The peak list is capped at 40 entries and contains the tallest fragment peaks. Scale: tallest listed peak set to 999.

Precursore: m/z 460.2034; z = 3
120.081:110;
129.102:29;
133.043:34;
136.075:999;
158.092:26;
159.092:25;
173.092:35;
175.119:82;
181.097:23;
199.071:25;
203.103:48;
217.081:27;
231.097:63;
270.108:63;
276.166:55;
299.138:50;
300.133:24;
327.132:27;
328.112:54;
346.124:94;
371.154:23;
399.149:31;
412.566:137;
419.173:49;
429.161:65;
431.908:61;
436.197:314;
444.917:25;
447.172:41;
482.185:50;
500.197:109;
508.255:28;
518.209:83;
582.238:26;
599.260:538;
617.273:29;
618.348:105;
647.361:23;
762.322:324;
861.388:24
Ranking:
1. TEDTAVYYC(cam)TR | 99%
Mods: carbamidomethylation on C9
Elemental formula: C58H87N15O22S
Theoretical neutral mass: 1377.5871 Da
Precursor mass error: +0.9 ppm
Bond coverage: 9 of 10
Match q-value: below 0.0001
Precursor neutral mass: 1377.588 Da
Fragment matches:
Imm-C(cam): 133.043
Imm-Y: 136.075
y1-17: 158.092
int. TA: 173.092
y1: 175.119
int. DT-18: 199.071
a2: 203.103
int. DT: 217.081
b2: 231.097
y2: 276.166
int. YY-28: 299.138
y4^2+: 300.133
int. YY: 327.132
b3-18: 328.112
b3: 346.124
y3-17: 419.173
b4-18: 429.161
y3: 436.197
b4: 447.172
b5-18: 500.197
b5: 518.209
y4-17: 582.238
y4: 599.260
b6: 617.273
y5: 762.322
y6: 861.388

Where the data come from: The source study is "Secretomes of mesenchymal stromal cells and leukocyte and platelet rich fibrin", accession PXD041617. Organism of origin: Homo sapiens. Conditions of this sample: material: L-PRF conditioned medium; extract: conditioned medium, 3 kDa ultrafiltration. Protease for the digest: trypsin. Spectra were acquired by HCD fragmentation; the instrument was LTQ Orbitrap Elite.